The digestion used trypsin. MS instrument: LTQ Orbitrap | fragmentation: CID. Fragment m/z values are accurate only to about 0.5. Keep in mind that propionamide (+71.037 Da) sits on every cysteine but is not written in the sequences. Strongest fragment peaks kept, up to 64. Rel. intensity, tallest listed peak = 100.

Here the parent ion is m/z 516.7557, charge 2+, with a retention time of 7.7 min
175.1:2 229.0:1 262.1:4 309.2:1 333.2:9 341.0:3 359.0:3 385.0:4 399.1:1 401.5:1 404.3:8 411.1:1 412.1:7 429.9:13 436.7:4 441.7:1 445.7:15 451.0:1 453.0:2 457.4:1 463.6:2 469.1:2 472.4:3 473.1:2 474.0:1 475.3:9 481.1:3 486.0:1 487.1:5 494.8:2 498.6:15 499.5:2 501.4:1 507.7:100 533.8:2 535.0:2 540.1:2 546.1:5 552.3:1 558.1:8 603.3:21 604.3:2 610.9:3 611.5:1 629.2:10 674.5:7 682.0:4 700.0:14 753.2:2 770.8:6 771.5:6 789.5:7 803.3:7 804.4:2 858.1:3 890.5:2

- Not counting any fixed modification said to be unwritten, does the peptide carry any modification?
  Negative.

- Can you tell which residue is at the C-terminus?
  R, arginine.

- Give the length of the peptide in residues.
  Length: 12 residues.

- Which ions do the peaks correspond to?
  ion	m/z
y2	262.1
y3	333.2
y4	404.3
y5	475.3
y6	546.1
y7	603.3
y9	789.5
y10 2+	445.7
b4	359.0
b5	429.9
b6	487.1
b7	558.1
b8	629.2
b9	700.0
b4-H2O	341.0
b5-H2O	412.1
b6-H2O	469.1
b7-H2O	540.1
parent-H2O 2+	507.7
y7 isotope	604.3

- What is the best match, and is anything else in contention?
  AATDAGAAAASR
Confidence: confident, 99%

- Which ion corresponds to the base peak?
  That's parent-H2O 2+ at m/z 507.7, in other words the whole peptide after loss of water.